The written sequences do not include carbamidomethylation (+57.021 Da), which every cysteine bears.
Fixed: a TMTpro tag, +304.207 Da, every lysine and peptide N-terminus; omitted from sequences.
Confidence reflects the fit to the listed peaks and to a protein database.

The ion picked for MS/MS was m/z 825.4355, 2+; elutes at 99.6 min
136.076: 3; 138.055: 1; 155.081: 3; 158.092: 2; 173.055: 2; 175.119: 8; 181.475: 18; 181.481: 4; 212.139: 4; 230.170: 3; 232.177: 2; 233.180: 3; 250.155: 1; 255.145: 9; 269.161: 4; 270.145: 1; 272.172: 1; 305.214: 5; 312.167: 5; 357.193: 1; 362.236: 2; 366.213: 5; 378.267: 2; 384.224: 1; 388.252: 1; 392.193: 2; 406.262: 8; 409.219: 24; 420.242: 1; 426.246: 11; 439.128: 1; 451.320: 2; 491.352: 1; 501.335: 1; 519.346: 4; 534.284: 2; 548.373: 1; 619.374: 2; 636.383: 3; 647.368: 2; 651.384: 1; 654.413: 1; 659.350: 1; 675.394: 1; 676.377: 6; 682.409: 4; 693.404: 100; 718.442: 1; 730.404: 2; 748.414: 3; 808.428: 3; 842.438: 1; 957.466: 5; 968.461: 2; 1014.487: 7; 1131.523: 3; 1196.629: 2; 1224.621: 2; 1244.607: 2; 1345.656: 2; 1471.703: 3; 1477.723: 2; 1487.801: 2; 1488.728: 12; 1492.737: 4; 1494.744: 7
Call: TLYCDGPLPGPR (confidence 99%)
Modified residues: only the fixed ones
Calculated mass: 1648.8568 Da
Share of listed intensity explained: 68%
Cleavages seen: 9 of 11
Taxon: Mus musculus
Neutral mass: 1648.856 Da
Order not shown by the fragments: P7-L8, P9-G10
Identified fragments: {"y7": 693.404, "y4-17": 409.219, "y4": 426.246, "y2-17": 255.145, "b1": 406.262, "y1": 175.119, "b6": 1014.487, "y7-17": 676.377, "b5": 957.466, "cleaved tag": 305.214, "y3-17": 312.167, "b2": 519.346, "b3": 682.409, "y10": 1131.523, "y8": 808.428, "internal GP": 155.081, "Imm-Y": 136.076, "y6": 636.383, "y9": 968.461, "internal DG": 173.055, "y11": 1244.607, "a1": 378.267, "y1-17": 158.092, "a8": 1196.629, "b8": 1224.621, "b4": 842.438, "y2": 272.172, "a3": 654.413, "b2-18": 501.335, "internal YCD": 439.128, "a2": 491.352}

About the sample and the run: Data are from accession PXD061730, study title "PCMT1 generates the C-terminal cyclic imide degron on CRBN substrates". Species in the dataset: Homo sapiens and Mus musculus. The sample: run type: fraction series; material: hippocampus; tmt channels: wild type and Crbn knockout mice (4 each); fraction: 10. The sample was digested using trypsin. Mass spectrometer: Orbitrap Eclipse. Fragmentation method: HCD.